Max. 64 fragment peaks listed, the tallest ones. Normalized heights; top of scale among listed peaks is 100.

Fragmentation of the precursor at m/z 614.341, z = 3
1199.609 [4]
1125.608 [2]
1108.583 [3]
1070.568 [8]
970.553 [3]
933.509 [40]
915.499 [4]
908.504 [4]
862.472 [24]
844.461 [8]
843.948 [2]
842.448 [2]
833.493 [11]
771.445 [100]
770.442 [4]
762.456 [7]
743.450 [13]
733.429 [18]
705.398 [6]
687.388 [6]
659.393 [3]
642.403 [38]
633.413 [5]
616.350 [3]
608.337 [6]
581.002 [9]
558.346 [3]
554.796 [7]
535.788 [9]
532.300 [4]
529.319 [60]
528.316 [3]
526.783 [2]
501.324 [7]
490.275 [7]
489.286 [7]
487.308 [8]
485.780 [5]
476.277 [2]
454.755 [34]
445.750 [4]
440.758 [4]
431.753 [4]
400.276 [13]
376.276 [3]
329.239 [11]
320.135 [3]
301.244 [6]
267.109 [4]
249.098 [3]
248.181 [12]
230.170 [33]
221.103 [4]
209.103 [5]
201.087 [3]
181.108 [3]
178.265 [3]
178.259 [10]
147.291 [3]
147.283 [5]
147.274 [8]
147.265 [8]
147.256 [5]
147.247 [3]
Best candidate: (+229.16)-VAEIEHAEK(+100.02)EK(+229.16)
Reliability: highly likely, 90%
PTMs: a TMT 6/10/11-plex tag on the N-terminus, succinylation on K9 and a TMT 6/10/11-plex tag on K11; Calculated monoisotopic mass: 1839.9984 Da; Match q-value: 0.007; Protein: T-complex protein 1 subunit beta (Cct2, G3HZ42); Position in protein: 264-274; Species: Cricetulus griseus; Neutral mass: 1840.001 Da
Peak identities:
| m/z | ion |
|---|---|
| 771.445 | b5 |
| 529.319 | b3 |
| 933.509 | y5 |
| 642.403 | b4 |
| 454.755 | b6²⁺ |
| 230.170 | whole tag |
| 862.472 | y4 |
| 733.429 | y3 |
| 743.450 | a5 |
| 400.276 | b2 |
| 329.239 | b1 |
| 535.788 | y6²⁺ |
| 487.308 | y2-H2O |
| 1070.568 | y6 |
| 844.461 | y4-H2O |
| 490.275 | b7²⁺ |
| 501.324 | a3 |
| 554.796 | b8²⁺ |
| 608.337 | p-H2O³⁺ |
| 301.244 | a1 |
| 209.103 | int HA |
| 445.750 | b6-H2O²⁺ |
| 908.504 | b6 |
| 267.109 | int EH |
| 915.499 | y5-H2O |
| 1199.609 | y7 |
| 376.276 | y1 |
| 249.098 | int EH-H2O |
| 1108.583 | b8 |
| 181.108 | int HA-CO |
| 201.087 | int AE |
| 526.783 | y6-H2O²⁺ |

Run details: Taxon: Cricetulus griseus. Recorded for this sample: tmt channels: CHO-K1-IgG cells, CHL-YN-IgG cells, lung tissue (triplicates); fraction: 23. Peptides were generated by digestion with trypsin. Instrument used: Orbitrap Fusion Lumos. Fragmentation used: HCD.